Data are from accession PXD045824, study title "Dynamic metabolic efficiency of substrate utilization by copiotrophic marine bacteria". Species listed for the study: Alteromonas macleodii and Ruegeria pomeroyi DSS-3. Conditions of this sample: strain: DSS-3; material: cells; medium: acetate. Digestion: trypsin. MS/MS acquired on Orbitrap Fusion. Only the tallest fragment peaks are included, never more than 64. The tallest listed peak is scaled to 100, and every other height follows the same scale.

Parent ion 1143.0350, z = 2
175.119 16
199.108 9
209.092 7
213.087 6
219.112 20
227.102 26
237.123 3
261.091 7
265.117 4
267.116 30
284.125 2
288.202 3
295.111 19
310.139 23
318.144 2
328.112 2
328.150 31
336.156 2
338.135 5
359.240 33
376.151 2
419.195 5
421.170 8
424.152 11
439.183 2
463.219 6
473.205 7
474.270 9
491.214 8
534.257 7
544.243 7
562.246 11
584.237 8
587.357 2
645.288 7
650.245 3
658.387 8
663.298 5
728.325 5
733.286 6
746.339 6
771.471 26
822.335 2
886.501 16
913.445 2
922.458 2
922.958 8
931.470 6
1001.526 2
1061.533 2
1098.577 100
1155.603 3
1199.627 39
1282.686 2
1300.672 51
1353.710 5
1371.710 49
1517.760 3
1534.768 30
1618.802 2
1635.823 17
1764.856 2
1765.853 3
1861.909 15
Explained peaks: 175.119 is y_1 +R; 288.202 is y_2 +I; 359.240 is y_3 +A; 474.270 is y_4 +D; 587.357 is y_5 +L; 658.387 is y_6 +A; 771.471 is y_7 +I; 886.501 is y_8 +D; 1001.526 is y_9 +D; 1098.577 is y_10 +P; 1199.627 is y_11 +T; 1300.672 is y_12 +T; 1371.710 is y_13 +A; 1534.768 is y_14 +Y; 1635.823 is y_15 +T; 1764.856 is y_16 +E; 1861.909 is y_17 +P; 931.470 is y_17^2; 295.111 is b_2 +YM; 424.152 is b_3 +E; 650.245 is b_5 +PE; 1353.710 is y_13-18; 1517.760 is y_14-17; 1618.802 is y_15-17; 922.458 is y_17-18^2; 733.286 is b_6-18; 267.116 is a_2; 199.108 is internal TP; 209.092 is internal EP-18; 213.087 is internal PD; 227.102 is internal EP; 237.123 is internal TY-28; 261.091 is internal ME; 265.117 is internal TY; 310.139 is internal PET-18; 318.144 is internal TYA-18; 328.112 is internal PDD; 328.150 is internal PET; 336.156 is internal TYA; 491.214 is internal PETY; 562.246 is internal PETYA; 663.298 is internal PETYAT; 1765.853 is y_16 13C
Putative IDs:
1. YMEPETYATTPDDIALDAIR	confident
Share of listed intensity explained: 85%
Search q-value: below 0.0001
Source protein: Methyltransferase (SPO2750, Q5LPU9)
Protein positions: 411-430
Taxon: Ruegeria pomeroyi
Order not fixed by the main ion series: Y1-M2